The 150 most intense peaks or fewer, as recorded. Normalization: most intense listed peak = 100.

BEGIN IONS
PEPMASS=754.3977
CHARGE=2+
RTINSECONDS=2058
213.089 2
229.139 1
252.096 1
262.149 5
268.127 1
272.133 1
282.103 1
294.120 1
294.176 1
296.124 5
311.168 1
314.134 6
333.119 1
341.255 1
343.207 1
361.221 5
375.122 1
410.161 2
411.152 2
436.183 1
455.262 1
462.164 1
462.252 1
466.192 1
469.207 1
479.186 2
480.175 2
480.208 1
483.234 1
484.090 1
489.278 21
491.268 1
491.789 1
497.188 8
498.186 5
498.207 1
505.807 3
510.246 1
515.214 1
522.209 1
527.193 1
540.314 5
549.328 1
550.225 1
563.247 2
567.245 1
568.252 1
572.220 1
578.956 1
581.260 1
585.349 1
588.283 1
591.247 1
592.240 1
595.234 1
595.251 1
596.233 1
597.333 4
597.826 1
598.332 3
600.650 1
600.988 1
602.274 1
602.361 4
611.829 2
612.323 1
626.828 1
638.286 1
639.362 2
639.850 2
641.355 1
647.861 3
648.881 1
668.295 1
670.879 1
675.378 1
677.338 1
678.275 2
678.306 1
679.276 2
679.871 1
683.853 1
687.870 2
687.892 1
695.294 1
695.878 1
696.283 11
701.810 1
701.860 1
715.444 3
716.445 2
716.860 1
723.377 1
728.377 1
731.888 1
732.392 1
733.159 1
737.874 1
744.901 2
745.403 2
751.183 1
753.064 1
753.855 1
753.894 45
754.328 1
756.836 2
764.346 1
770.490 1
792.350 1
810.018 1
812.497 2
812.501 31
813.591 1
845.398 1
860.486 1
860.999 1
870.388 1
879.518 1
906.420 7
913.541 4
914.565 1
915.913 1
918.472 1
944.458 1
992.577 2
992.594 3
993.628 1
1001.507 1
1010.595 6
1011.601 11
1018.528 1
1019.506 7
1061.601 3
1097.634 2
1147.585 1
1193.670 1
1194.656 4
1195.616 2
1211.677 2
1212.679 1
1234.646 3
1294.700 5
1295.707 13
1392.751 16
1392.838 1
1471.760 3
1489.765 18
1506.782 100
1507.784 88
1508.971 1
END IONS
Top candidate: DPTN[Ammonia-loss]SPTPLIQVSR
Reliability: 0.40
Not ruled out: none close
Matched peaks: 213.089: b2+, 262.149: y2+, 296.124: b3-H2O+, 314.134: b3+, 343.207: y3-H2O+, 361.221: y3+, 411.152: b4+, 480.175: b5-H2O+, 480.208: int(PTN[Ammonia-loss]SP), 489.278: y4+, 505.807: y9++, 540.314: y10-H2O++, 549.328: y10++, 567.245: a6+, 581.260: int(PTN[Ammonia-loss]SPT), 595.234: b6+, 597.826: y11++, 602.361: y5+, 639.850: y12-NH3++, 678.275: b7-H2O+, 679.276: b7-H2O+ M+1, 687.870: y13-H2O++, 696.283: b7+, 715.444: y6+, 716.445: y6+ M+1, 812.501: y7+, 906.420: b9+, 913.541: y8+, 992.594: y9-H2O+, 1001.507: b10-H2O+, 1010.595: y9+, 1019.506: b10+, 1097.634: y10+, 1147.585: b11+, 1194.656: y11+, 1295.707: y12+, 1392.751: y13+, 1507.784: parent+

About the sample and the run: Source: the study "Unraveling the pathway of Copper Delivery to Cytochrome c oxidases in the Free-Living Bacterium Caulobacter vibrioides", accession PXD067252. Source species: Caulobacter vibrioides NA1000. Recorded for this sample: strain: NA1000; material: whole cells. The proteins were cleaved with trypsin. MS instrument: timsTOF Pro.